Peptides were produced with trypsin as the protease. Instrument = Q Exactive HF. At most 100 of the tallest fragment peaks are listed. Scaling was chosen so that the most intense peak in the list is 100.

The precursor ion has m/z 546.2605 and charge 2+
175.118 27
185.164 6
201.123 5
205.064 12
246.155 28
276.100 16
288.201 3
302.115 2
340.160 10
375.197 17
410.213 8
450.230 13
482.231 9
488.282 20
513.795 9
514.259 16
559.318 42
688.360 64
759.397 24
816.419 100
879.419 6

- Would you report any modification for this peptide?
  Yes. What should be reported: oxidation on M3 and deamidation on Q9.

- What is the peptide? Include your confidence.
  GAM(+15.99)GAEAIQ(+0.98)AR - 99%

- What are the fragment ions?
  y1 at 175.118 | y2 at 246.155 | y3 at 375.197 | y4 at 488.282 | y5 at 559.318 | y6 at 688.360 | y7 at 759.397 | y8 at 816.419 | y9++ at 482.231 | b3 at 276.100 | y9-CH4SO++ at 450.230 | b5-CH4SO at 340.160 | p-CH4SO++ at 514.259 | internal M(+15.99)G at 205.064

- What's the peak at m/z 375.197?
  m/z 375.197 = y3; the last 3 residues (QAR), charge 1+.

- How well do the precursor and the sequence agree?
  -1.2 ppm, based on a calculated m/z of 546.2611.